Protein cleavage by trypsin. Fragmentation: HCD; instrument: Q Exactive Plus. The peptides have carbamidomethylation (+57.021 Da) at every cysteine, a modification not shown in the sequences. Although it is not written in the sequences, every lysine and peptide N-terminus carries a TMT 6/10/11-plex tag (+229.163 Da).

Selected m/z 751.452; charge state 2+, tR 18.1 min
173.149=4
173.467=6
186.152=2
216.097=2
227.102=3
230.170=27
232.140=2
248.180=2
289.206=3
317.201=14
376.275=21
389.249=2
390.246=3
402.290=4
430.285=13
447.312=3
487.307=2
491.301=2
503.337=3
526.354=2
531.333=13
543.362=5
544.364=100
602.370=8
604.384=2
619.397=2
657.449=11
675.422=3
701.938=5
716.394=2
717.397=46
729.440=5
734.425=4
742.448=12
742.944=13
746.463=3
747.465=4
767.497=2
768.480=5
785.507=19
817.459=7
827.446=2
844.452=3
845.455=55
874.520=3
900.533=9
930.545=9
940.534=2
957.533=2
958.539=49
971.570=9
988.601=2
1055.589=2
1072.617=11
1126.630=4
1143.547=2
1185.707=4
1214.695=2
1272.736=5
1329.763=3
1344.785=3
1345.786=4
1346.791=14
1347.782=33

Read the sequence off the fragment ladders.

Given a precursor m/z of 751.452 and a charge of 2+, the neutral mass equals 1500.889 Da.

Stepping through the y ions from the C-terminus, beginning from water plus a proton (19.018):
y1 376.275: +357.257 = K(+229.16)
y2 447.312: +71.037 = A
y3 544.364: +97.052 = P
y4 657.449: +113.085 = L/I
y5 785.507: +128.058 = Q
y6 900.533: +115.026 = D
y7 971.570: +71.037 = A
y8 1072.617: +101.047 = T
y9 1185.707: +113.090 = L/I
Between the last y ion and the whole peptide (MH+): 316.19 = S with the terminal +229.16

b ladder from the N-terminus, baseline proton = 1.007:
b1 317.201: +316.194 = S with the terminal +229.16
b2 430.285: +113.084 = L/I
b3 531.333: +101.048 = T
b4 602.370: +71.037 = A
b5 717.397: +115.027 = D
b6 845.455: +128.058 = Q
b7 958.539: +113.084 = L/I
b8 1055.589: +97.050 = P
b9 1126.630: +71.041 = A
Delta (MH+ - H2O - last b): 357.26 = K(+229.16)

The match is the peptide SLTADQIPAK. Its calculated mass is 1500.892 Da. Telling L from I takes more than these masses.

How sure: 0.99
What each peak is: whole tag = 230.170, a_1 = 289.206, b_1 = 317.201, y_1 = 376.275, a_2 = 402.290, b_2 = 430.285, y_2 = 447.312, a_3 = 503.337, y_3-H2O = 526.354, b_3 = 531.333, y_3 = 544.364, b_4 = 602.370, y_4 = 657.449, b_5 = 717.397, precursor-H2O^2 = 742.448, precursor-NH3^2 = 742.944, y_5-NH3 = 768.480, y_5 = 785.507, a_6 = 817.459, b_6-H2O = 827.446, b_6 = 845.455, y_6 = 900.533, a_7 = 930.545, b_7-H2O = 940.534, b_7 = 958.539, y_7 = 971.570, b_8 = 1055.589, y_8 = 1072.617, b_9 = 1126.630, y_9 = 1185.707